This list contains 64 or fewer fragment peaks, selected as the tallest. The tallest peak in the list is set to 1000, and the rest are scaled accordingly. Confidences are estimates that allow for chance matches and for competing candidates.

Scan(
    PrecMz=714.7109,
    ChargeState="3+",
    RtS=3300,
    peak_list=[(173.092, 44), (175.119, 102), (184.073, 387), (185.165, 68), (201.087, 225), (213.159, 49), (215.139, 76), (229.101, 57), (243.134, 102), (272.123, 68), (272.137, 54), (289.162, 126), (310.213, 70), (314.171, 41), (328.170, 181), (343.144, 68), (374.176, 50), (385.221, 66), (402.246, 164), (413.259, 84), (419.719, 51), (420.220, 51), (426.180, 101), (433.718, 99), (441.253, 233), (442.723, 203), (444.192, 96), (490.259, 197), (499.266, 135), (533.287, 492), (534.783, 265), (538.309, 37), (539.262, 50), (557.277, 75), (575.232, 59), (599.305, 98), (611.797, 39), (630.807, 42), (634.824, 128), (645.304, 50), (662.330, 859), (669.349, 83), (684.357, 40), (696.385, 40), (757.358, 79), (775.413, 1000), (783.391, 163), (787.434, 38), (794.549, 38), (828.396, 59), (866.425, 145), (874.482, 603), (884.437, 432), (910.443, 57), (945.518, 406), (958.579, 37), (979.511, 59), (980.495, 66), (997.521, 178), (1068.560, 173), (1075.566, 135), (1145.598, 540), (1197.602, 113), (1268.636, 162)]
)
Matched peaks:
173.092 internal-AE-CO
175.119 y1
185.165 internal-VI-CO
201.087 internal-AE
213.159 internal-VI
215.139 internal-TI
229.101 b2
243.134 internal-IE
272.123 internal-AEA
272.137 y2-NH3
289.162 y2
310.213 internal-PVI
314.171 internal-IAE
328.170 b3
343.144 internal-PMN
374.176 internal-IEM
385.221 y3-NH3
402.246 y3
413.259 a4
441.253 b4
444.192 internal-PMNT
533.287 y4
538.309 b5
557.277 internal-PMNTI
645.304 y5-NH3
662.330 y5
669.349 b6
775.413 y6
783.391 b7
866.425 b8-H2O
874.482 y7
884.437 b8
945.518 y8
979.511 b9-H2O
980.495 b9-NH3
997.521 b9
1068.560 b10
1145.598 y10
1197.602 b11
1268.636 b12
Interpretation: MPVIPMNTIAEAVIEMINR
Confidence: moderate, 75%
Next best: PMVIPMNTIAEAVIEMINR [very low, 20%]
The order of two neighbouring residues is in doubt.
Neutral mass: 2141.111 Da

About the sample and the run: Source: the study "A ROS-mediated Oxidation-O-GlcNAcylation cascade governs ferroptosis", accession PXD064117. Material from Homo sapiens was analysed. Sample conditions: material: gel band of OGT protein; extract: SDS-PAGE in-gel trypsin digest. The peptides come from proteins digested with trypsin. Spectra were acquired by HCD fragmentation; the instrument was Orbitrap Fusion Lumos.